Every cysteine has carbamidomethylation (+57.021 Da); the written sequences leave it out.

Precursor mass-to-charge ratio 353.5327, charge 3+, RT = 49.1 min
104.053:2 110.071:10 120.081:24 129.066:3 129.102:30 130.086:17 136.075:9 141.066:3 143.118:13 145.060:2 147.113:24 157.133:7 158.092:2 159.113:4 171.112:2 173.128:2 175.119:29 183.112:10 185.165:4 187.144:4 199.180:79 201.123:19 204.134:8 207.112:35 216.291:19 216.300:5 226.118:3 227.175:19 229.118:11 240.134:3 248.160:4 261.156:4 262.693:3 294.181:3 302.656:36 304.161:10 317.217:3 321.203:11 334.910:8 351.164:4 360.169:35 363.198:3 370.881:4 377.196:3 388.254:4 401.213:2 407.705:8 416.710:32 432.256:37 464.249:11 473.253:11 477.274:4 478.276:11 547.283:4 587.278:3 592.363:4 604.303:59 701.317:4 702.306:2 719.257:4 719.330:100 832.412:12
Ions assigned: 175.119 -> y1, 304.161 -> y2, 432.256 -> y3, 547.283 -> y4, 604.303 -> y5, 302.656 -> y5^2, 719.330 -> y6, 360.169 -> y6^2, 832.412 -> y7, 416.710 -> y7^2, 473.253 -> y8^2, 227.175 -> b2, 158.092 -> y1-17, 587.278 -> y5-17, 701.317 -> y6-18, 702.306 -> y6-17, 351.164 -> y6-18^2, 407.705 -> y7-18^2, 464.249 -> y8-18^2, 199.180 -> a2, 201.123 -> internal LD-28, 229.118 -> internal LD
Candidates:
- LLLDGDKER (0.99)
Monoisotopic mass: 1057.5768 Da
Error: -0.5 ppm
Bonds covered: 8 of 8
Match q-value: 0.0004
Precursor neutral mass: 1057.576 Da

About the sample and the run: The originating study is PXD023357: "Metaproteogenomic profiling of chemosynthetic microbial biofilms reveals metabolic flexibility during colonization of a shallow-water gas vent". Digested with trypsin.